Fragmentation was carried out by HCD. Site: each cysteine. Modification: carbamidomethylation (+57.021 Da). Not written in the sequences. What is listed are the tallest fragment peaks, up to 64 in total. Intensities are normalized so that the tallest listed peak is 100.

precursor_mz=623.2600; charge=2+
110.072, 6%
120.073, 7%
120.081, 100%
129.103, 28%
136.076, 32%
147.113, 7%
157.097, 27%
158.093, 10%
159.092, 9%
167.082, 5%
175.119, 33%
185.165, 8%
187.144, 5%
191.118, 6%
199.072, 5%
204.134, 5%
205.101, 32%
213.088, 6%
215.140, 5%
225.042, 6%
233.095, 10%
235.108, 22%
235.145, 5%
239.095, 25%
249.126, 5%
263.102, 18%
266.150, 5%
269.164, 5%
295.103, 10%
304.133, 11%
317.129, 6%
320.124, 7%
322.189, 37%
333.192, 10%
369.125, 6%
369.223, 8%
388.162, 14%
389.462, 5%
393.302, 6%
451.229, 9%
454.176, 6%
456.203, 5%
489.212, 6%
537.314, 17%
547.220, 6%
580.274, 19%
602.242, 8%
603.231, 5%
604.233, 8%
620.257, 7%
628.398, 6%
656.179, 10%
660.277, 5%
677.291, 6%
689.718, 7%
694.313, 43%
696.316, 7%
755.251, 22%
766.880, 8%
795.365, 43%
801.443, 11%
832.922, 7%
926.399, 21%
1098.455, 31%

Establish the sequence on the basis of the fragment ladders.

The neutral mass calculated from the precursor m/z 623.2600 and charge 2+ is 1244.505 Da.

y series, read from the C-terminus, beginning at water plus a proton (19.018):
y1 175.119: +156.101 = R
y2 322.189: +147.070 = F
y3 451.229: +129.040 = E
y4 580.274: +129.045 = E
y5 694.313: +114.039 = N
y6 795.365: +101.052 = T
y7 926.399: +131.034 = M
y9 1098.455: +172.056 = a gap (could be D + G, in either order)
Step from the last y ion to MH+: 147.06 = F

b series, read from the N-terminus, beginning at a proton (1.007):
b2 205.101: +204.094 = a gap (could be F + G, in either order)
b3 320.124: +115.023 = D

From b 205.101, y 1098.455 and the neutral mass: 57.04 = G

The assignment is FGDMTNEEFR, and calculation gives its mass as 1244.513 Da.

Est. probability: 99%
Explained peaks:
imm F	120.081
y5	694.313
y6	795.365
y2	322.189
y1	175.119
b2	205.101
y9	1098.455
y7	926.399
y4	580.274
y1-NH3	158.093
int MT	233.095
y3	451.229
b3	320.124
y5-NH3	677.291